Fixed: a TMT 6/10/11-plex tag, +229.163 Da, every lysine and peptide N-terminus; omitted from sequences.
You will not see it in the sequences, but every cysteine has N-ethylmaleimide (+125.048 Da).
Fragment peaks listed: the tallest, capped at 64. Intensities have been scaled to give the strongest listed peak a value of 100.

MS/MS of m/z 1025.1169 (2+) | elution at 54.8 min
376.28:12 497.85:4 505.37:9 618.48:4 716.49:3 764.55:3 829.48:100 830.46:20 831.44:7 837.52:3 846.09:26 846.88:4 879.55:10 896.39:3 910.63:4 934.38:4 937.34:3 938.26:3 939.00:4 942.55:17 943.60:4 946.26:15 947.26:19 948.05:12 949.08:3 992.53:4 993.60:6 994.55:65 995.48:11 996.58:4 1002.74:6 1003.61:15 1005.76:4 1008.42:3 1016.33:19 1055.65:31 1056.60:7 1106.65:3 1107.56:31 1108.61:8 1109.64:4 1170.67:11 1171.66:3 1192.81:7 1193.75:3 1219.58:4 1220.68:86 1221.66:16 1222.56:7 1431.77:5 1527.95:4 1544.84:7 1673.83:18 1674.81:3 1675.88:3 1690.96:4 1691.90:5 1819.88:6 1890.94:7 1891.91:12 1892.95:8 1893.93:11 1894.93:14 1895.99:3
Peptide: EYKDIIPNIEK, near certain, 99%
Modifications: only the fixed ones
Monoisotopic mass: 2048.2126 Da
Error: +3.2 ppm
Backbone bonds with an ion: 8 of 10
Protein: Small ribosomal subunit protein uS15m (Mrps15, Q9DC71)
Residues: 75-85
Species: Mus musculus
Neutral mass: 2048.219 Da
Order not shown by the fragments: Y2-K3, P7-N8
Annotated peaks: 829.48 is y5, 1220.68 is b6, 994.55 is b4, 1107.56 is b5, 1055.65 is y7, 846.09 is y10 2+, 830.46 is y5 isotope, 1016.33 is prec-H2O 2+, 1673.83 is b10, 942.55 is y6, 1221.66 is b6 isotope, 376.28 is y1, 1170.67 is y8, 995.48 is b4 isotope, 879.55 is b3, 505.37 is y2, 1108.61 is b5 isotope, 1192.81 is a6, 1056.60 is y7 isotope, 1544.84 is b9, 1431.77 is b8, 1691.90 is y10 isotope, 1690.96 is y10, 618.48 is y3, 943.60 is y6 isotope, 1674.81 is b10 isotope, 1171.66 is y8 isotope

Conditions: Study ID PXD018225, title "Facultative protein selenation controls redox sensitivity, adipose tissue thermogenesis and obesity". The sample originates from Mus musculus. The protein sample was treated with trypsin for digestion. MS2 spectra: CID, acquired on LTQ Orbitrap Velos. Fragments were measured at unit resolution, so match them within 0.5 m/z.